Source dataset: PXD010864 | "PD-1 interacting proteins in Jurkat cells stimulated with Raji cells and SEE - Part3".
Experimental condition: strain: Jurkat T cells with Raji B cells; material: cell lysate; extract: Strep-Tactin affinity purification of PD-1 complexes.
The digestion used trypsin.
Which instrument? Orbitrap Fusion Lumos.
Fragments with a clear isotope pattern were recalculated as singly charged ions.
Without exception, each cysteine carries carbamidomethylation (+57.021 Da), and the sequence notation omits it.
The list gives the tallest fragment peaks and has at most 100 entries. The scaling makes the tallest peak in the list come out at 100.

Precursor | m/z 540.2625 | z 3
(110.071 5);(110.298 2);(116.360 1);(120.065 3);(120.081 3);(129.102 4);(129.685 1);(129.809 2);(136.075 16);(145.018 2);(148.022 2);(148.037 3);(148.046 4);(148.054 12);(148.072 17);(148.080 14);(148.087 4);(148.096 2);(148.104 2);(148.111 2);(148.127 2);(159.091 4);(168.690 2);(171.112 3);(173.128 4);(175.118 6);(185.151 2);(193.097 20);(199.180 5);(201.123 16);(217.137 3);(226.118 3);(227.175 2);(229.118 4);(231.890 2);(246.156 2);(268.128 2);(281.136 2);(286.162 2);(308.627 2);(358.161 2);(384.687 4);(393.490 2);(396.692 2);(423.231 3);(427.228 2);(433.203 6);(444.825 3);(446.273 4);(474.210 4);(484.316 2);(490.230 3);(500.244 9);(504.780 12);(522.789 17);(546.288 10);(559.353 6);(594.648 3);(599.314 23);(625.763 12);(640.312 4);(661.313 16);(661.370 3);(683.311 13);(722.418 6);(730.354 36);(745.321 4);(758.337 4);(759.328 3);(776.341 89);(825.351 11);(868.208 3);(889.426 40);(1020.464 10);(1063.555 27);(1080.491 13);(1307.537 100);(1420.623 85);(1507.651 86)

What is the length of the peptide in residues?
Peptide length = 13 residues.

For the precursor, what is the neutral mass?
Mass (neutral) 1617.766 Da, computed as (m/z − 1.00728) × 3.

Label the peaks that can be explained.
175.118,y1
226.118,b2-NH3
358.161,int(DLE)
433.203,y3
500.244,b4
546.288,y4
599.314,b5
661.313,y5
730.354,b6
758.337,y6-H2O
776.341,y6
889.426,y7
1020.464,y8

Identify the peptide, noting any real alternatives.
NKQEVMIS(+27.99)DLEER
Probability correct: 0.90
Other candidates: none found